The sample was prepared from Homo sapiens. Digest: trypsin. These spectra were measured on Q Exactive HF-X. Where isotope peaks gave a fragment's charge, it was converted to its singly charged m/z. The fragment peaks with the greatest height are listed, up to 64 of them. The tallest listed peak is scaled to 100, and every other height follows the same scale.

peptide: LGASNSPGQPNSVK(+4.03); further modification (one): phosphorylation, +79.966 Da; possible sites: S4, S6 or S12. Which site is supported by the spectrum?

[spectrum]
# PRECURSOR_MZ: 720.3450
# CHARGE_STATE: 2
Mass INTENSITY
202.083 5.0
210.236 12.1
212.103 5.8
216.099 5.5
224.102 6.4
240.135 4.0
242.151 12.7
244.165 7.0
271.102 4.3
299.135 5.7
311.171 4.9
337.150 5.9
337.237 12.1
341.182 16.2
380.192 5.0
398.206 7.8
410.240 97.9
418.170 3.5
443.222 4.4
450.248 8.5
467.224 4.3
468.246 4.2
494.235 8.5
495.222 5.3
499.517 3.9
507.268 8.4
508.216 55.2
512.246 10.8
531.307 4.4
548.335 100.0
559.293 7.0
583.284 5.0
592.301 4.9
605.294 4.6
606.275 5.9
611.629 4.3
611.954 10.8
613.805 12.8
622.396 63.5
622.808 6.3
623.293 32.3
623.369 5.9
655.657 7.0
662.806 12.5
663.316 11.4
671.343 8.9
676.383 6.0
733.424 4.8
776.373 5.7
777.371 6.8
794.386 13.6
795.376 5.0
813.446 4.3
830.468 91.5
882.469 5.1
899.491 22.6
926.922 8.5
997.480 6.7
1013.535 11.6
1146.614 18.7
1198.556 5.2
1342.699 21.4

Position of the modification: S6. Written out: LGASNS(+79.97)PGQPNSVK(+4.03). Compatible with b5 at 443.222 and y9 at 997.480: S6. Not compatible: S4. Fits S6, not S12: y3 at 337.237, y5 at 548.335 and y8 at 830.468.

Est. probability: 99%
Fragment assignments:
int(GAS) 216.099
b3 242.151
int(PNS) 299.135
b4-H2O 311.171
y3 337.237
int(PGQP) 380.192
int(PNSV) 398.206
b5 443.222
y9-H3PO4++ 450.248
int(PGQPN) 494.235
y10-H3PO4++ 507.268
b6-H3PO4 512.246
y5-NH3 531.307
y5 548.335
prec-H3PO4++ 671.343
y6 676.383
y7 733.424
b9-H3PO4 794.386
y8-NH3 813.446
y8 830.468
y9-H3PO4 899.491
y9 997.480
y10-H3PO4 1013.535
y11 1198.556